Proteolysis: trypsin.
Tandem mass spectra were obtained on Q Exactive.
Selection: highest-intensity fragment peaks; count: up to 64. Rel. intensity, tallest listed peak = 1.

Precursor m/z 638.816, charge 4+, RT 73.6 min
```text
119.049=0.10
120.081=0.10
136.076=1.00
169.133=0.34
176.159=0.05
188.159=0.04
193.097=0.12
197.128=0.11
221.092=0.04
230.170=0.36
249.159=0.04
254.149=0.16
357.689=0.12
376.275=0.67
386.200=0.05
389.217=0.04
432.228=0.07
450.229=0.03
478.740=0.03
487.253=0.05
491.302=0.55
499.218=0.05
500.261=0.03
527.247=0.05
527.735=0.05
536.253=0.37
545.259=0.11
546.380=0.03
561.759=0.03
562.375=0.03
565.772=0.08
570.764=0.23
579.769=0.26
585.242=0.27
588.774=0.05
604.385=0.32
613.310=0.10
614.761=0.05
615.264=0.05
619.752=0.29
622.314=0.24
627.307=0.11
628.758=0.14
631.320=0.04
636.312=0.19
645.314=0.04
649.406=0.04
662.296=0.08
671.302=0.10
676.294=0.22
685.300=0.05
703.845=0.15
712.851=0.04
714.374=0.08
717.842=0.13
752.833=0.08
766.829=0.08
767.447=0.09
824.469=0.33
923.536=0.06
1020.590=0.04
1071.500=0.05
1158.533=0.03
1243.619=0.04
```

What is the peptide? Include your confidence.
#1 [+229.1629]-SDRGS[+79.9663]GQGDSLYPVGYLDK[+229.1629]: 0.90
#2 [+229.1629]-S[+79.9663]DRGSGQGDSLYPVGYLDK[+229.1629]: 0.05
The peaks do not settle the modification site.

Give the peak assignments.
136.076 imm(Y)
169.133 internal-PV-CO
193.097 internal-GY-CO
197.128 internal-PV
221.092 internal-GY
230.170 whole tag
254.149 internal-PVG
357.689 b5-H3PO4++
376.275 y1
386.200 b6-H3PO4++
432.228 b2
450.229 b7-H3PO4++
478.740 b8-H3PO4++
491.302 y2
499.218 b7++
536.253 b9-H3PO4++
579.769 b10-H3PO4++
585.242 b9++
604.385 y3
619.752 b10-H2O++
628.758 b10++
636.312 b11-H3PO4++
676.294 b11-H2O++
685.300 b11++
714.374 b5-H3PO4
717.842 b12-H3PO4++
766.829 b12++
767.447 y4
824.469 y5
923.536 y6
1020.590 y7
1071.500 b9-H3PO4
1158.533 b10-H3PO4